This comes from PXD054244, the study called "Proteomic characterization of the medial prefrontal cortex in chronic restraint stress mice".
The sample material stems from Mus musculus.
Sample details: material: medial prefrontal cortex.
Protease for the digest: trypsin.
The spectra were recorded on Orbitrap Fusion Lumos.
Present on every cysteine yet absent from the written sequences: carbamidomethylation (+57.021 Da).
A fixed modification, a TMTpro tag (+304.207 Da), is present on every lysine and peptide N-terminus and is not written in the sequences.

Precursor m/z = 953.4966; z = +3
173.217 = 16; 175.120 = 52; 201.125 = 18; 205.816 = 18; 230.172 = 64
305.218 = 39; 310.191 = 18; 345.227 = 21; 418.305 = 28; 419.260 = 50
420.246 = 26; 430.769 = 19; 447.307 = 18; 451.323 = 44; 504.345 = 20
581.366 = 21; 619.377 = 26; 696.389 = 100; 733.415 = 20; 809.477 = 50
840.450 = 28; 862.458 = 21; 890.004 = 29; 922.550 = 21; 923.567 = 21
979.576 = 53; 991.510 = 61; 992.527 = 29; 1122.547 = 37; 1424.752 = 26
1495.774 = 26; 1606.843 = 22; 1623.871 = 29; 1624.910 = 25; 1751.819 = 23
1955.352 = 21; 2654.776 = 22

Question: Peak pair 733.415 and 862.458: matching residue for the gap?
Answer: Taking the difference yields 129.043, in agreement with glutamate (E), residue mass 129.043.

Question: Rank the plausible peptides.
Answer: NLSNEEMIQAADELEEMKR
Confidence in the match: firm

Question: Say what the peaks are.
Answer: 175.120 is y(1), 1424.752 is y(9), 1495.774 is y(10), 419.260 is b(1), 619.377 is b(3), 733.415 is b(4), 862.458 is b(5), 991.510 is b(6), 1122.547 is b(7), 504.345 is a(2), 305.218 is whole tag

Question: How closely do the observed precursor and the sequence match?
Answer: m/z calculated: 953.4888. Resulting error: +8.1 ppm.

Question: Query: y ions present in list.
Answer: y1, y9 and y10.

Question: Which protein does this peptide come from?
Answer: Transcription elongation factor A protein-like 1 (Tceal1, Q921P9), residues 127 to 145.

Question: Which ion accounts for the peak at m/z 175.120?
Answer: m/z 175.120 is y(1): the last residue (R), charge 1+.